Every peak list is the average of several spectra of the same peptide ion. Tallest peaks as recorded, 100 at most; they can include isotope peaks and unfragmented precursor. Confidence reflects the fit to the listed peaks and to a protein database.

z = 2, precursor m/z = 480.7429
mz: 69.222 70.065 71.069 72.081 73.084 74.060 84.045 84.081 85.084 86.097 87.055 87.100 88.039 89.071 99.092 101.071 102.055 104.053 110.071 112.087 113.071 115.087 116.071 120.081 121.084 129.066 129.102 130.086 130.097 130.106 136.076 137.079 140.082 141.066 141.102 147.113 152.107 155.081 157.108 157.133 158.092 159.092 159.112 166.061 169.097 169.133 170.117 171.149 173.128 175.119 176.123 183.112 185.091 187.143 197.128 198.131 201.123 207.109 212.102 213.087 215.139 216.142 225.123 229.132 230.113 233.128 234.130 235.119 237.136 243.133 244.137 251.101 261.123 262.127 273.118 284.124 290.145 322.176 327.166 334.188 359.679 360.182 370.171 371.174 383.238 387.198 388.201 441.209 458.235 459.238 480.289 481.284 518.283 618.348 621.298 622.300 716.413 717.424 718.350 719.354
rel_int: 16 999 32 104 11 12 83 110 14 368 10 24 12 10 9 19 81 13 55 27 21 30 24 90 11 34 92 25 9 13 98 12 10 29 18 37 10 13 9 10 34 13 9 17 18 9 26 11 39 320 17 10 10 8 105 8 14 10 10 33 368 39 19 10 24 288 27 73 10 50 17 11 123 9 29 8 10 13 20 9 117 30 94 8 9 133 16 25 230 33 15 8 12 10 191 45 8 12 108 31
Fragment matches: 175.119: y1 +R, 290.145: y2 +D, 387.198: y3 +P, 458.235: y4 +A, 621.298: y5 +Y, 718.350: y6 +P, 359.679: y6^2, 243.133: b2 +EL, 157.108: y1-H2O, 158.092: y1-NH3, 273.118: y2-NH3, 370.171: y3-NH3, 441.209: y4-NH3, 225.123: b2-H2O, 322.176: b3-H2O, 102.055: a1, 215.139: a2, 141.102: int. AP-CO, 169.097: int. AP, 185.091: int. PD-CO, 213.087: int. PD, 233.128: int. PY-CO, 261.123: int. PY, 284.124: int. APD, 70.065: P immonium, 84.045: E-H2O immonium, 86.097: L/I immonium, 88.039: D immonium, 112.087: R-NH3 immonium, 136.076: Y immonium, 71.069: P immonium iso1, 87.100: L/I immonium iso1, 137.079: Y immonium iso1, 176.123: y1 iso1, 216.142: a2 iso1, 234.130: int. PY-CO iso1, 244.137: b2 iso1, 262.127: int. PY iso1, 360.182: y6^2 iso1, 371.174: y3-NH3 iso1, 388.201: y3 iso1, 459.238: y4 iso1, 622.300: y5 iso1, 719.354: y6 iso1
Proposed sequence: ELPYAPDR (confidence 99%)
Molecular formula: C43H65N11O14 | Theoretical neutral mass: 959.4712 Da | Explained intensity: 76% | Protein's organism: Escherichia coli

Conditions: Source organism: Escherichia coli. Peptides were fragmented with HCD.